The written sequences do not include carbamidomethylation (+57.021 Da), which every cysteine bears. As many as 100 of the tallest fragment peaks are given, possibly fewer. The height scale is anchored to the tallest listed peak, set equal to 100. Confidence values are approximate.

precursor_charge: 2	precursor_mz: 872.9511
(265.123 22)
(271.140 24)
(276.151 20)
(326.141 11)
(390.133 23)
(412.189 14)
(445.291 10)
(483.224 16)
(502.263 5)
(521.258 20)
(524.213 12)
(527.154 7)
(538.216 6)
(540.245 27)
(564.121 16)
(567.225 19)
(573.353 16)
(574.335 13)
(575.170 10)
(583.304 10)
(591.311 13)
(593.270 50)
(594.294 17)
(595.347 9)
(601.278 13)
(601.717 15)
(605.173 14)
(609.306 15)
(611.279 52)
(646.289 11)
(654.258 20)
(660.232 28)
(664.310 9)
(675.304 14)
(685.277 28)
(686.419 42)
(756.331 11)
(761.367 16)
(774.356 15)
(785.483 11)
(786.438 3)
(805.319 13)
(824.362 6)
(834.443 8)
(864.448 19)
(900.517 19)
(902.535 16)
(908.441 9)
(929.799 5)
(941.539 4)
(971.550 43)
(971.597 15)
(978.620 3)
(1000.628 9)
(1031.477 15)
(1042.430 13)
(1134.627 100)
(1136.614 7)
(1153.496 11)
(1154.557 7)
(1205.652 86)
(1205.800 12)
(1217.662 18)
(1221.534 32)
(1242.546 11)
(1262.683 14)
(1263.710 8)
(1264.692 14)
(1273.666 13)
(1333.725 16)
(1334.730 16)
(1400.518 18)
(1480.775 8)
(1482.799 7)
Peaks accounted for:
686.42 → y6
785.48 → y7 +V
900.52 → y8 +D
971.55 → y9 +A
1134.63 → y10 +Y
1205.65 → y11 +A
1262.68 → y12 +G
1333.73 → y13 +A
1480.78 → y14 +F
265.12 → b2 +TY
412.19 → b3 +F
483.22 → b4 +A
540.25 → b5 +G
611.28 → b6 +A
774.36 → b7 +Y
593.27 → b6-H2O
756.33 → b7-H2O
1154.56 → b11-H2O
864.45 → prec-NH3++
1334.73 → y13 isotope
Proposed peptides:
#1 TYFAGAYADVLELGVR, very strong, 99%
Mods: none
Elemental formula: C81H121N19O24
Monoisotopic mass: 1743.8832 Da
Intensity explained: 45%
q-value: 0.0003
Measured neutral mass: 1743.888 Da
Order not shown by the fragments: T1-Y2, L11-R16

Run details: The proteins underwent trypsin digestion. Data acquired on timsTOF Pro.